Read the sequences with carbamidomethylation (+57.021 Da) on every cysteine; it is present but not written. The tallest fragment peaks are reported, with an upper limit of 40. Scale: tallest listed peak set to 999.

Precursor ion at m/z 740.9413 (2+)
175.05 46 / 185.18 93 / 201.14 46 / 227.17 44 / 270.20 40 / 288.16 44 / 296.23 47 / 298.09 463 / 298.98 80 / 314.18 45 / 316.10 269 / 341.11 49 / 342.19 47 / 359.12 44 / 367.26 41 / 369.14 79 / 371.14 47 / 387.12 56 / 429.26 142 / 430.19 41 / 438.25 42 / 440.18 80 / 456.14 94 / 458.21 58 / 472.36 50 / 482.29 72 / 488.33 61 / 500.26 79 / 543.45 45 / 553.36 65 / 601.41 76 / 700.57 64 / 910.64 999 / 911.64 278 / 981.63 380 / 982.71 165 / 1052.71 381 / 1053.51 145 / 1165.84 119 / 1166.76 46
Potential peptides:
1) DSILAAPLVIEIAR | 0.99
PTMs: none | Theoretical neutral mass: 1479.8661 Da | Precursor mass error: +1.3 ppm | Explained intensity: 82% | Cleavages seen: 7 of 13 | Taxon: Methylorubrum extorquens | Order taken from the database: D1-I3, P7-L8, E11-R14
Explained peaks: {"488.33": "y4", "601.41": "y5", "700.57": "y6", "910.64": "y8", "456.14": "y8^2", "981.63": "y9", "1052.71": "y10", "1165.84": "y11", "316.10": "b3", "429.26": "b4", "500.26": "b5", "185.18": "b2-H2O", "298.09": "b3-H2O", "482.29": "b5-H2O", "553.36": "b6-H2O", "288.16": "a3", "472.36": "a5", "543.45": "a6", "430.19": "b4 isotope", "911.64": "y8 isotope", "982.71": "y9 isotope", "1053.51": "y10 isotope", "1166.76": "y11 isotope"}

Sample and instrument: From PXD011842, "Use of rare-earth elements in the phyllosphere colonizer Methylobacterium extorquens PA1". Taxonomy: Methylorubrum extorquens PA1. Conditions of this sample: strain: PA1; material: bacterial cells. The peptides result from digestion with trypsin. Run on Orbitrap Fusion, fragmented with HCD. Fragment masses are of low resolution, good to about 0.5 m/z.